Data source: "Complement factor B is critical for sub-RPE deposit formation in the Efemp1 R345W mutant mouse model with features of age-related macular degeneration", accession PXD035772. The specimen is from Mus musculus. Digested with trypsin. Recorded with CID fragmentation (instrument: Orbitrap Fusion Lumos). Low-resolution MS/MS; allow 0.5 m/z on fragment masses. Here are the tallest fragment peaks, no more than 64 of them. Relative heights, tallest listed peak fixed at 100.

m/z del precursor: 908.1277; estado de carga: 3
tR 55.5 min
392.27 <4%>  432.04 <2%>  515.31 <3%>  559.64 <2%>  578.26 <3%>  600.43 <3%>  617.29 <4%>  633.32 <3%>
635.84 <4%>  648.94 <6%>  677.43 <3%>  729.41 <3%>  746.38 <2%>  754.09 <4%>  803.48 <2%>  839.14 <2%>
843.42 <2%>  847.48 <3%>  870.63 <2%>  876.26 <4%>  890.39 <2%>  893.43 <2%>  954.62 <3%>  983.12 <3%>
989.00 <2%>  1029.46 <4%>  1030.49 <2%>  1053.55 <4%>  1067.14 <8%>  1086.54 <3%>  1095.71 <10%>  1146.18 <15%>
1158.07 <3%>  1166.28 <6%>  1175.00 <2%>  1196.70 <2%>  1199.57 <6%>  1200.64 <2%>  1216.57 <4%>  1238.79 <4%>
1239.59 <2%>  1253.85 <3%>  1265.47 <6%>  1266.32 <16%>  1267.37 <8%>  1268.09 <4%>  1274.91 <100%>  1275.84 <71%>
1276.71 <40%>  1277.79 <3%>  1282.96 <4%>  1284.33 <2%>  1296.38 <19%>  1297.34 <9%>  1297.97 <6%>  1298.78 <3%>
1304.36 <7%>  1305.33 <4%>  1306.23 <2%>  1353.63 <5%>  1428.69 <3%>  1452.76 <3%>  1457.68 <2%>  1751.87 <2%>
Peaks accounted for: no assignments
Proposed peptides: unassigned
Neutral mass: 2721.361 Da